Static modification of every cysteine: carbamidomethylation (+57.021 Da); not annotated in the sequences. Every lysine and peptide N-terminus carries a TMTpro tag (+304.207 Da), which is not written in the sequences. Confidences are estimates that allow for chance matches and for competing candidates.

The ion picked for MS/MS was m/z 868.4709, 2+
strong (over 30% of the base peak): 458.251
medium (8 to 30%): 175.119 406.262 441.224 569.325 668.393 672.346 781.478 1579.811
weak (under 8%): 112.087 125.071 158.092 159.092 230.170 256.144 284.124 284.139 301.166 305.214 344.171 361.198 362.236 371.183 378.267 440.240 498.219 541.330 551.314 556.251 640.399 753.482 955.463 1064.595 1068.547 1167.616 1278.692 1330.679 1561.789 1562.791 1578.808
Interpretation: TYVLPADVDPWR, 99%
Monoisotopic mass: 1734.9266 Da; Mass error: +0.4 ppm; Explained intensity: 89%; Protein's organism: Homo sapiens; Neutral mass: 1734.927 Da; Residues whose order the peaks leave open: P5-D7, V8-D9
Marked peaks:
112.09 R-NH3 immonium
158.09 y1-NH3
159.09 W immonium
175.12 y1
256.14 internal-PW-CO
284.12 internal-PAD
284.14 internal-PW
305.21 tag ion
344.17 y2-NH3
361.20 y2
378.27 a1
406.26 b1
440.24 y3-H2O
441.22 y3-NH3
458.25 y3
498.22 internal-PADVD
541.33 a2
551.31 b2-H2O
556.25 y4-NH3
569.33 b2
640.40 a3
668.39 b3
672.35 y5
753.48 a4
781.48 b4
955.46 y8
1064.60 b7
1068.55 y9
1167.62 y10
1278.69 b9
1330.68 y11

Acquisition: The sample derives from Homo sapiens. Protease used: trypsin. Spectra were recorded on Orbitrap Exploris 480 using HCD fragmentation.